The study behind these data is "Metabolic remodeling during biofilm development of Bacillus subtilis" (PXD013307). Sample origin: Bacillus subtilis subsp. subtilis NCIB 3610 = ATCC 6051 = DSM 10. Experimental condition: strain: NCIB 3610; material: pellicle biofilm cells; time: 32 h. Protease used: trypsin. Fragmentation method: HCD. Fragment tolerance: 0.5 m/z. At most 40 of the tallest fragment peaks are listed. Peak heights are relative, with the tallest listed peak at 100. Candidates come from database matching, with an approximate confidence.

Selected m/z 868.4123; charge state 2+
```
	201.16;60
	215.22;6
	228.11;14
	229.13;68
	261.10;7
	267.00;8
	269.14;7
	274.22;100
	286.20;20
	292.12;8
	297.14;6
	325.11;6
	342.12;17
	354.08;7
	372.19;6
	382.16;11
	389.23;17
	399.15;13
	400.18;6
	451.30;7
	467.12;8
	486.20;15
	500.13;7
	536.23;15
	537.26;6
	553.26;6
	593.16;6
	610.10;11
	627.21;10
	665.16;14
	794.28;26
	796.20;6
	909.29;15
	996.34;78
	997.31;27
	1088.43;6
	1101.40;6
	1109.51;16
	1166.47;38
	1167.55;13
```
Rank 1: DIINNGISDEEFDVR
Assignment confidence: 99%
Runners-up: none
Chemical formula: C73H114N20O29
Error: +2.3 ppm
Matched intensity: 76%
Cleavages seen: 11 of 14
Measured neutral mass: 1734.810 Da
Labelled peaks: {"201.16": "a2", "229.13": "b2", "274.22": "y2", "325.11": "b3-NH3", "342.12": "b3", "372.19": "y3-NH3", "389.23": "y3", "536.23": "y4", "537.26": "y4 isotope", "553.26": "b5-NH3", "610.10": "b6-NH3", "627.21": "b6", "665.16": "y5", "794.28": "y6", "909.29": "y7", "996.34": "y8", "997.31": "y8 isotope", "1109.51": "y9", "1166.47": "y10", "1167.55": "y10 isotope"}